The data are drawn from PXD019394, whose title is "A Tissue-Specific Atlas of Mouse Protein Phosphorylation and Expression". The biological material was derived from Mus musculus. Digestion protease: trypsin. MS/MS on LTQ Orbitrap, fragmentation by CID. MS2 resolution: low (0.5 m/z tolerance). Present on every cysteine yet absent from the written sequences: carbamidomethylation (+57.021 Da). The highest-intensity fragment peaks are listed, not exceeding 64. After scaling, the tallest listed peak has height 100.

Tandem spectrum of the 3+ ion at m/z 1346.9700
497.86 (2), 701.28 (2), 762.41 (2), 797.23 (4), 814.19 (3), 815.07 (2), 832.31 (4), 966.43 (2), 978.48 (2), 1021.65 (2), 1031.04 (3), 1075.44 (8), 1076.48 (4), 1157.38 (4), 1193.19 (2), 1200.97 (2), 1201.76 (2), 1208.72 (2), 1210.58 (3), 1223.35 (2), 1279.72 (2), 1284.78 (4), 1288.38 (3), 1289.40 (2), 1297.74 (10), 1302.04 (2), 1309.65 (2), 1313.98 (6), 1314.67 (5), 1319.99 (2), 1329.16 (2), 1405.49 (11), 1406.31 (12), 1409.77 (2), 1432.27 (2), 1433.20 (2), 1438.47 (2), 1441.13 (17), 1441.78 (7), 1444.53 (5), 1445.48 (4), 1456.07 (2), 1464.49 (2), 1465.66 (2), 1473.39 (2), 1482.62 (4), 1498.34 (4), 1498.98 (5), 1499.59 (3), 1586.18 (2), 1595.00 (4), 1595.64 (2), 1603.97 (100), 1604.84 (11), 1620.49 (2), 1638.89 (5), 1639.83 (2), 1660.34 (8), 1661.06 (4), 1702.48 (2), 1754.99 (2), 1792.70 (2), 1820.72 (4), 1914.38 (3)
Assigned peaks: 762.41 (y7); 978.48 (y9 +SE); 1075.44 (y10 +P); 966.43 (y18(2+)); 1031.04 (y19(2+) +E); 1313.98 (y24(2+)); 1406.31 (y26(2+) +PS); 1441.78 (y27(2+) +A); 1498.98 (y28(2+) +D); 1603.97 (y30(2+) +PI); 1660.34 (y31(2+) +L); 1754.99 (y33(2+) +ST); 832.31 (b8); 1157.38 (b11 +PID); 1297.74 (b24(2+)); 1482.62 (b28(2+)); 814.19 (b8-18); 1210.58 (b12-18); 815.07 (b8-18 iso1); 1076.48 (y10 iso1)
Best candidate: AAEQMSTLPIDAPSPLENLEQKETPGSQ[+0.9840]PSEPCSGVSR
Posterior probability: 40%
Lower-ranked matches: AAEQMSTLPIDAPSPLENLEQKETPGSQPSEPCSGVSR with an M+1 precursor (confidence 20%); AAEQMSTLPIDAPSPLENLEQ[+0.9840]KETPGSQPSEPCSGVSR (confidence 20%)
Precursor neutral mass: 4037.888 Da